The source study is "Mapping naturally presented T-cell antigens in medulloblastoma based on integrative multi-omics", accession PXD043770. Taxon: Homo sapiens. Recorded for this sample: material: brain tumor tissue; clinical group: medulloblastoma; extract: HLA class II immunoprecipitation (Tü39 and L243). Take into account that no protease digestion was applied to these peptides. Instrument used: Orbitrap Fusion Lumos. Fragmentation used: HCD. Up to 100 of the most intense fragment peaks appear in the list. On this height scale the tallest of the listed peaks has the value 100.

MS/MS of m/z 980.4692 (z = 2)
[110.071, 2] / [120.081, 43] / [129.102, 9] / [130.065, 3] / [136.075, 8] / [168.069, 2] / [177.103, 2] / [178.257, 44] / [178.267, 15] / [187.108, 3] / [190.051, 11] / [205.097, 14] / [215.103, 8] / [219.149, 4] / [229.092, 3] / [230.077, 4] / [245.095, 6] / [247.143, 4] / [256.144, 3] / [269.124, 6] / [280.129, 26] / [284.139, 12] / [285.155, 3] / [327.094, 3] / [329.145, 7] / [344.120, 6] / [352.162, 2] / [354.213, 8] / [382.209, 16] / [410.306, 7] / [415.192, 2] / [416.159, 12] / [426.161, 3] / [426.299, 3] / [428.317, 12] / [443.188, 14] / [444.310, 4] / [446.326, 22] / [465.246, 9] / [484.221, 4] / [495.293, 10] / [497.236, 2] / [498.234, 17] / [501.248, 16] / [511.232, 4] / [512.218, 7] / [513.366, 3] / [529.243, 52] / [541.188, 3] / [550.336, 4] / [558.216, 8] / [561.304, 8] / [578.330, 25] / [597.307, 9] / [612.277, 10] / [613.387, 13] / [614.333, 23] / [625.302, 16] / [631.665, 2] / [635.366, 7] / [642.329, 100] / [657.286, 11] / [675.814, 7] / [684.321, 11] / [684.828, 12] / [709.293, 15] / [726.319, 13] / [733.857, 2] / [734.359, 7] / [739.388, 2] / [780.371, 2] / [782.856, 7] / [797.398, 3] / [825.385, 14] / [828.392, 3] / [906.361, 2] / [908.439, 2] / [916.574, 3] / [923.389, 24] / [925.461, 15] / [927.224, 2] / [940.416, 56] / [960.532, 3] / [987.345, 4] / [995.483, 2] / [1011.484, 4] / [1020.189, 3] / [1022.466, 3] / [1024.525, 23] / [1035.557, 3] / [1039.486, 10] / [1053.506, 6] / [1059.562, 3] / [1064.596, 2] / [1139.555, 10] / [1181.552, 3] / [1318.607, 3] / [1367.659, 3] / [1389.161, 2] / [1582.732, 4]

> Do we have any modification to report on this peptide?
Yes, the peptide is modified: oxidation on M1.

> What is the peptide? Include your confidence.
M(+15.99)PGNIIPWVDNNVDVFGG
Confidence: probable
Other candidates: MP(+15.99)GNIIPWVDNNVDVFGG (unlikely)

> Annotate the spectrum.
{"b6": 642.329, "b5": 529.243, "imm(F)": 120.081, "y3": 280.129, "b6-CH4SO": 578.330, "a6": 614.333, "b9": 1024.525, "PWVD internal": 498.234, "PGNI internal": 382.209, "a5": 501.248, "b6-NH3": 625.302, "b8": 925.461, "VDNN internal": 443.188, "PWVDNN internal": 726.319, "b4": 416.159, "b10": 1139.555, "PWVDN internal": 612.277, "PGNII internal": 495.293, "b5-CH4SO": 465.246, "VDN internal": 329.145, "b5-NH3": 512.218, "PGN internal": 269.124, "DNN internal": 344.120, "b2": 245.095, "b5-H2O": 511.232, "y12": 1318.607, "GNI internal": 285.155, "b9-CH4SO": 960.532, "b4-CH4SO": 352.162, "b7": 739.388, "b8-NH3": 908.439}

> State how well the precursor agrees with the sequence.
The calculated m/z comes out at 980.4671, for an error of +2.1 ppm.

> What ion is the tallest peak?
m/z: 642.329 | Ion: b6 | Description: the first 6 residues (MPGNII), charge 1+